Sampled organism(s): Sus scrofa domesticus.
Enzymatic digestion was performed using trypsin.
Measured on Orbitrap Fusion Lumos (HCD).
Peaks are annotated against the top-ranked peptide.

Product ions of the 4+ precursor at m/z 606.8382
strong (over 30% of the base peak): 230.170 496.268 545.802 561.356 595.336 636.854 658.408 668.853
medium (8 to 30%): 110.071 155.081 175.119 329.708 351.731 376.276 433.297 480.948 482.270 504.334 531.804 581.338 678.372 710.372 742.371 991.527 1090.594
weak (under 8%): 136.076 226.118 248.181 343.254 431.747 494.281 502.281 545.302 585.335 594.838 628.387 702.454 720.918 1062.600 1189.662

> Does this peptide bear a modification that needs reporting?
Yes, it bears a TMT 6/10/11-plex tag on the N-terminus, a TMT 6/10/11-plex tag on K1, carbamidomethylation on C3, oxidation on M7, oxidation on M8 and a TMT 6/10/11-plex tag on K16.

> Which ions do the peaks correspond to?
376.276 -> y1, 433.297 -> y2, 504.334 -> y3, 561.356 -> y4, 658.408 -> y5, 329.708 -> y5++, 702.454 -> b2, 351.731 -> b2++, 431.747 -> b3++, 991.527 -> b4, 496.268 -> b4++, 1090.594 -> b5, 545.802 -> b5++, 1189.662 -> b6, 595.336 -> b6++, 668.853 -> b7++, 742.371 -> b8++, 1062.600 -> a5, 155.081 -> internal PG, 226.118 -> internal PGA, 230.170 -> whole tag

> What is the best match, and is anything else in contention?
{"[TMT6plex]-K[TMT6plex]DC[Carbamidomethyl]EVVM[Oxidation]M[Oxidation]IGLPGAGK[TMT6plex]": 0.99}

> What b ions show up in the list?
b2, b3, b4, b5, b6, b7 and b8.

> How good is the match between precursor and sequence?
The calculated m/z equals 606.8372; accordingly, the error equals +1.7 ppm.

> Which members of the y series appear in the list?
y1, y2, y3, y4 and y5.